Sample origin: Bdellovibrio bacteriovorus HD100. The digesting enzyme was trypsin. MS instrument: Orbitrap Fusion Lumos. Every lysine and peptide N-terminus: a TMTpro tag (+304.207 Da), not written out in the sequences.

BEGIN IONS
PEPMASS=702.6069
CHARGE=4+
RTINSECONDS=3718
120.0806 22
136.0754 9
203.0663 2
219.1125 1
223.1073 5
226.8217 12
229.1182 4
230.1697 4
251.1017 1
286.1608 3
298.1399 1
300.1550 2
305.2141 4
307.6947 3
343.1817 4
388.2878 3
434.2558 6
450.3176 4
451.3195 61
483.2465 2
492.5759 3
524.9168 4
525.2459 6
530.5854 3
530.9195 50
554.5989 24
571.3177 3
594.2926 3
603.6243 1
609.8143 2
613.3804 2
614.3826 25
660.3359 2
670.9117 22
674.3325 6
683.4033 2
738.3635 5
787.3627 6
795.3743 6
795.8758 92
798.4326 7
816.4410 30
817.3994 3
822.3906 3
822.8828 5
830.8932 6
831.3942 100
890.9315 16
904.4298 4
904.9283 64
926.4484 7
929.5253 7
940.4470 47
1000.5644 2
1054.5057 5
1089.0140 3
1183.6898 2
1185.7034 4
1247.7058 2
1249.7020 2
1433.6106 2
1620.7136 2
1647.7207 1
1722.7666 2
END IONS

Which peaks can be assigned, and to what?
120.0806 [F immonium]; 136.0754 [Y immonium]; 286.1608 [b2^2+]; 300.1550 [internal-AID]; 305.2141 [tag ion]; 307.6947 [y2^2+]; 343.1817 [b3^2+]; 434.2558 [b1]; 451.3195 [y1]; 530.5854 [b10^3+]; 571.3177 [b2]; 609.8143 [b7^2+]; 614.3826 [y2]; 683.4033 [y3-H2O]; 795.3743 [b10^2+]; 798.4326 [y4-H2O]; 816.4410 [y4]; 822.3906 [b11-NH3^2+]; 830.8932 [b11^2+]; 904.4298 [b12^2+]; 929.5253 [y5]; 1000.5644 [y6]; 1089.0140 [b16-NH3^2+]

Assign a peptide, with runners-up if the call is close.
EHNFTREQQDAFAIDSYK (confidence 90%)

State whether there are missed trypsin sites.
Cleavage did not occur after R6; the total is 1.

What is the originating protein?
Acetyl-CoA acetyltransferase (AZI85_09435, A0A150WDL8), residues 167 to 184.

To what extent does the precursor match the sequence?
Calculation gives m/z 702.6116, hence an error of -6.6 ppm.